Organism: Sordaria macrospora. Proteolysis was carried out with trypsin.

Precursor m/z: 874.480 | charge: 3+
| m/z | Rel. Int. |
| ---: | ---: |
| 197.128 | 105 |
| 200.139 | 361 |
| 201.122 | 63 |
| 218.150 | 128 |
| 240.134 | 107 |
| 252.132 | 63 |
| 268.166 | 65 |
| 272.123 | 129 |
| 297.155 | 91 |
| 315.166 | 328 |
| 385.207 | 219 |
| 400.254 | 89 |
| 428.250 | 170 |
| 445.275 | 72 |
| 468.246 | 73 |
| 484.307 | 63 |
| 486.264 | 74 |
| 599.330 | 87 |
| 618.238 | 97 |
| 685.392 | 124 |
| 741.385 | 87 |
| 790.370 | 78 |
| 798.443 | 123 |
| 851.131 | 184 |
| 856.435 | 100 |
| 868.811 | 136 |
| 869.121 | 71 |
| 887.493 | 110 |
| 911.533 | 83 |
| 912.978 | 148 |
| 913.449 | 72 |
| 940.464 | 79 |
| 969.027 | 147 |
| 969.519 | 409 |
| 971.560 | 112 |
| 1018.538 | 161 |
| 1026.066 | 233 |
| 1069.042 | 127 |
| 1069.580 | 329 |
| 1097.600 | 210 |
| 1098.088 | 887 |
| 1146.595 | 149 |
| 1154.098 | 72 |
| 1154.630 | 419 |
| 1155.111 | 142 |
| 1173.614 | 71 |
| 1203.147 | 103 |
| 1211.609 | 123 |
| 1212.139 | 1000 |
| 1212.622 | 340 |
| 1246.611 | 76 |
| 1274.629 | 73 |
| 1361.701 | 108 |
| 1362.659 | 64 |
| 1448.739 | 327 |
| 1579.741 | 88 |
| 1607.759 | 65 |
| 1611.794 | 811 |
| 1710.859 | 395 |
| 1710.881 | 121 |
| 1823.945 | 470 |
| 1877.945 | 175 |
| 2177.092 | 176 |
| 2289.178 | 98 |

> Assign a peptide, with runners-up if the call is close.
AKDLGSLLLVYSSTSDREGLANLAK [very high, 99%]

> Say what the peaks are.
200.14 -> b2; 201.12 -> y2-NH3; 218.15 -> y2; 297.16 -> b3-H2O; 315.17 -> b3; 400.25 -> a4; 428.25 -> b4; 445.28 -> y4; 468.25 -> b5-NH3; 685.39 -> b7; 798.44 -> y8-NH3; 868.81 -> p-NH3+++; 969.03 -> y18++; 971.56 -> y9; 1097.60 -> y21++; 1173.61 -> y11; 1361.70 -> y13; 1448.74 -> y14; 1611.79 -> y15; 1710.86 -> y16; 1823.95 -> y17

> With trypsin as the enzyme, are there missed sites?
Missed cleavages: 2; C-terminal to K2 and R17.

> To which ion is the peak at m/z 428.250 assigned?
Peak m/z 428.250 -> b4: the first 4 residues (AKDL), charge 1+.

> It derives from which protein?
Coatomer subunit beta' (SMACR_03013, A0A8S8ZFS9), residues 695 to 719.